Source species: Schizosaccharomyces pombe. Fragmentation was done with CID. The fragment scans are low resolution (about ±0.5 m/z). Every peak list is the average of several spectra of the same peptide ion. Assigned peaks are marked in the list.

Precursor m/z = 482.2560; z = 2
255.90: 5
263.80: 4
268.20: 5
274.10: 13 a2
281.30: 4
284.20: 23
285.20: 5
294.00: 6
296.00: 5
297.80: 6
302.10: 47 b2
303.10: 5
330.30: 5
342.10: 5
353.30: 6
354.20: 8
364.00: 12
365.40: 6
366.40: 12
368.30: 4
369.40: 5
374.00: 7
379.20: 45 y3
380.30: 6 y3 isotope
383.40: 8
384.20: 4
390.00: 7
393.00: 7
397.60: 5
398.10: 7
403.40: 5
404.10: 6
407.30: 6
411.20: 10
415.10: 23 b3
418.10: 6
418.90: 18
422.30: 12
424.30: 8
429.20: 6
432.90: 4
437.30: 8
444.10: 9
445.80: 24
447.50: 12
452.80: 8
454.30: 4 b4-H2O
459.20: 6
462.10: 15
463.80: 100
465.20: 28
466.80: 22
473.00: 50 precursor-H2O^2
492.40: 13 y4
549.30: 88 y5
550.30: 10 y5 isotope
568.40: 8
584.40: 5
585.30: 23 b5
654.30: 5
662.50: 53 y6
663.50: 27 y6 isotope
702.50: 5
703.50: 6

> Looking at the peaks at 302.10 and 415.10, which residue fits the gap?
Delta = 113.00; match: leucine or isoleucine (L/I) (residue mass 113.08).

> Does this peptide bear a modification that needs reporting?
Nope.

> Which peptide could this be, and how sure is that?
#1 DWLGIFGR [0.99]

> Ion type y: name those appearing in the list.
y3, y4, y5 and y6.